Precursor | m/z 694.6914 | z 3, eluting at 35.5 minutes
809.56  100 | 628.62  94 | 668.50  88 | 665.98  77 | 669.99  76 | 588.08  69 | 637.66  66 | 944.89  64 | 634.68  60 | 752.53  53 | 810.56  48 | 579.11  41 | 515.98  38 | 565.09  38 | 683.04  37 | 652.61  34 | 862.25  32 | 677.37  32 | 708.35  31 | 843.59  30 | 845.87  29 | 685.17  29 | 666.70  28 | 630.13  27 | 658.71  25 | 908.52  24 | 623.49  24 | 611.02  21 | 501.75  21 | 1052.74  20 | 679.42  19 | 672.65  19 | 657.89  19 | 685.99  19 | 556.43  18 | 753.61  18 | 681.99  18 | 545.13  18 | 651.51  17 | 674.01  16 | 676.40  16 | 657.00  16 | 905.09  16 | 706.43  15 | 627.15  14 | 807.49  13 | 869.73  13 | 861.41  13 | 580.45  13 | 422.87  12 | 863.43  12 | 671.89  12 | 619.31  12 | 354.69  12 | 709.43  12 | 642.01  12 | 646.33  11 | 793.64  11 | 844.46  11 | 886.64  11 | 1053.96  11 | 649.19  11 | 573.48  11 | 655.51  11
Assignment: (+57.02)-HGNRGEPGPAGSVGPVGAVGPR
P(correct): 0.20
Next best: H(+57.02)GNRGEPGPAGSVGPVGAVGPR - 0.15
The doubt is over which residue is modified.
Assigned peaks (first sequence):
809.56 → y9+
665.98 → b14++
588.08 → b12++
637.66 → b13++
944.89 → y21++
752.53 → y8+ or y17++
810.56 → y9+ iso1
579.11 → b5+ or b12-H2O++
515.98 → b10++
862.25 → b8+
708.35 → b6+
908.52 → y10+
611.02 → y14++
1052.74 → y12+
556.43 → y6+
657.00 → b14-H2O++
863.43 → b8+ iso1
354.69 → b6++
709.43 → b6+ iso1
655.51 → y7+

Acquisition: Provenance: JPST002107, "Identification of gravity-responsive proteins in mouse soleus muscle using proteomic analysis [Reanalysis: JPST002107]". In terms of species, the sample is from Mus musculus. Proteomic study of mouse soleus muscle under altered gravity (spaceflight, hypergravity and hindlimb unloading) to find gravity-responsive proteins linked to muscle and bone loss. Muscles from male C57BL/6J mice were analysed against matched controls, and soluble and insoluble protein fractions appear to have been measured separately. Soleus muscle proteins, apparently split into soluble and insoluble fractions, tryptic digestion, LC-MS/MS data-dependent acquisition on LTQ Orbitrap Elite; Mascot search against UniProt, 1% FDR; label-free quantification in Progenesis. Conditions of this sample: strain: C57BL/6J; material: soleus muscle; treatment: hypergravity. Proteins were digested with trypsin. MS instrument: LTQ Orbitrap Elite. Fragment masses are of low resolution, good to about 0.5 m/z.